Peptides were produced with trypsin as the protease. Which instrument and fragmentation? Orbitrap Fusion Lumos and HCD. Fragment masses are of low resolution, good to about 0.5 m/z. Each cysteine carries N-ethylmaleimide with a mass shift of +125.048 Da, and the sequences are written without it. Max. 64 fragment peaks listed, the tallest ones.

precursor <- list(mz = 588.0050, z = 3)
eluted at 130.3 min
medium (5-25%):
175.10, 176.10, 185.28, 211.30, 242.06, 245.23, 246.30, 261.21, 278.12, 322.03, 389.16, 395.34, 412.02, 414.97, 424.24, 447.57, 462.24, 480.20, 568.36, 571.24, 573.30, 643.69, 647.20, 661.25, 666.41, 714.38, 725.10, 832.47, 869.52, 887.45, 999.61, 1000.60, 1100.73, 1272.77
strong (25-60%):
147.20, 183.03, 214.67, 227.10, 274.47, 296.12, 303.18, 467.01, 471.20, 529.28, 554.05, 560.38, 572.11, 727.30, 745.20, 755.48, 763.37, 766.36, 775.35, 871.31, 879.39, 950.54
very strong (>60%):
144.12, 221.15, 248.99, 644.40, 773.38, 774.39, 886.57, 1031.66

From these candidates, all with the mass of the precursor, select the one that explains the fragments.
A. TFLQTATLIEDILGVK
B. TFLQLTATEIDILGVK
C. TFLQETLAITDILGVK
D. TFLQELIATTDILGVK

Option A.

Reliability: firm
Peaks accounted for: [(147.20, "y1"), (221.15, "a2"), (246.30, "y2"), (248.99, "b2"), (303.18, "y3"), (462.24, "a4"), (529.28, "y5"), (644.40, "y6"), (755.48, "y7-H2O"), (763.37, "b7"), (773.38, "y7"), (774.39, "y7 iso1"), (869.52, "y8-NH3"), (886.57, "y8"), (887.45, "y8 iso1"), (999.61, "y9"), (1100.73, "y10"), (1272.77, "y12")]